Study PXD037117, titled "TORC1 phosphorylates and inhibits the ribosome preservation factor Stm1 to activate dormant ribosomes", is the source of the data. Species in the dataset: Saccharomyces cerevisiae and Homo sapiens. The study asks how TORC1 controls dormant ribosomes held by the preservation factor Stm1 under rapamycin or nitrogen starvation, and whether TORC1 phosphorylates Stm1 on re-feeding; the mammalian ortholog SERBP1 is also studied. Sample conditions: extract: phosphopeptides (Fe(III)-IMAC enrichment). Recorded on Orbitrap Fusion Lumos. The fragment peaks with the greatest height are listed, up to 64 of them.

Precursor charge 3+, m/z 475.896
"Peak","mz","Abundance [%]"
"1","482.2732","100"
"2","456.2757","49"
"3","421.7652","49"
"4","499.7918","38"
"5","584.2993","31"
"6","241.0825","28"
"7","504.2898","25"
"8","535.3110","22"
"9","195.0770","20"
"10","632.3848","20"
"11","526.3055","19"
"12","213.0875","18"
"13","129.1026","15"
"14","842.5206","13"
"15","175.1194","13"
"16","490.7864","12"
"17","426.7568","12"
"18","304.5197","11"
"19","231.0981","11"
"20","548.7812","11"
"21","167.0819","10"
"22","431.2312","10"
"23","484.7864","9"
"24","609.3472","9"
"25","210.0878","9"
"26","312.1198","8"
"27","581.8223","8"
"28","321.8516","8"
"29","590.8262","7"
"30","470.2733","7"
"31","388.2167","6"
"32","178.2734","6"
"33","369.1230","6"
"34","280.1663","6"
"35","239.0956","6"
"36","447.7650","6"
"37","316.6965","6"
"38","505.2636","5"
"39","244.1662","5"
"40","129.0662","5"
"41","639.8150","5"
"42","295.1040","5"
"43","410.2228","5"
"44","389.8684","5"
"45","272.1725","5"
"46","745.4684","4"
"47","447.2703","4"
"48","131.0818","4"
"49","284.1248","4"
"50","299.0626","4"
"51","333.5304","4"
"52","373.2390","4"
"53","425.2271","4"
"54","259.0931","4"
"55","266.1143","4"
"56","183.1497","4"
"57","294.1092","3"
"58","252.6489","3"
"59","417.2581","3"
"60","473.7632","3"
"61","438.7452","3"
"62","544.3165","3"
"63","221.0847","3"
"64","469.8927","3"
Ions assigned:
175.1194 → y1
231.0981 → a2
241.0825 → b2-H2O
252.6489 → y4++
259.0931 → b2
312.1198 → b3-H2O
316.6965 → y5++
373.2390 → y6++
389.8684 → y10+++
417.2581 → y3
421.7652 → y7++
456.2757 → y8-H3PO4++
469.8927 → precursor-H2O+++
499.7918 → y9-H3PO4++
504.2898 → y4
505.2636 → y8++
535.3110 → y10-H3PO4++
548.7812 → y9++
584.2993 → y10++
632.3848 → y5
639.8150 → y11-H2O++
745.4684 → y6
842.5206 → y7
Leading candidate: EEASS(+79.97)PLKSNKR 99%
Formula: C55H97N18O24P
Calculated mass: 1424.6661 Da
Intensity explained: 48%
Bonds covered: 9 of 11
Precursor neutral mass: 1424.666 Da
Stretches of unproven order: N10-K11